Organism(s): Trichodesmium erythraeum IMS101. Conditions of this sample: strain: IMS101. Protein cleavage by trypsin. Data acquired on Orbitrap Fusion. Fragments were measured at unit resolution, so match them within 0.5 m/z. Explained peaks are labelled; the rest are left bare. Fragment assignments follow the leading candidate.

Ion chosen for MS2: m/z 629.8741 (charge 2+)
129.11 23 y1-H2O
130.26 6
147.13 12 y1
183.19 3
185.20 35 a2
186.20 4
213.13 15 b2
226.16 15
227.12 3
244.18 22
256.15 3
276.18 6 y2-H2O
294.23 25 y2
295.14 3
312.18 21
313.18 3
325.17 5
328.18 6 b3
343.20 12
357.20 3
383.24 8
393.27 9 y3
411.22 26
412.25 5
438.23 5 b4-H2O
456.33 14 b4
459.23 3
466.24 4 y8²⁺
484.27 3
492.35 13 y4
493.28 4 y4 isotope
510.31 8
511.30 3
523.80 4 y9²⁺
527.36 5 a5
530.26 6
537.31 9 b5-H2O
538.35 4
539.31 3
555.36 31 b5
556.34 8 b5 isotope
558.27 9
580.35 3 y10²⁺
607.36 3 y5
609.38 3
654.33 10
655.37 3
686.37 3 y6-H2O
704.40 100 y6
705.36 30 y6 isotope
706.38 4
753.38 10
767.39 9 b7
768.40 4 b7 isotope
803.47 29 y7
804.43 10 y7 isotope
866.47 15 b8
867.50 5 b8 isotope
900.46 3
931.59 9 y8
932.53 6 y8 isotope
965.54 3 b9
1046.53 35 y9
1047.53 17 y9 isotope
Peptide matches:
1. VIDKVPDVVFK (confidence 99%)
Modifications: none; Formula: C60H99N13O16; Calculated mass: 1257.7333 Da; Bonds covered: 10 of 10; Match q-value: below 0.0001; Protein match: Glutathione-dependent peroxiredoxin (Tery_0162, Q11A18); Position in protein: 2-12; Species: Trichodesmium erythraeum; Residues the ladder does not order: none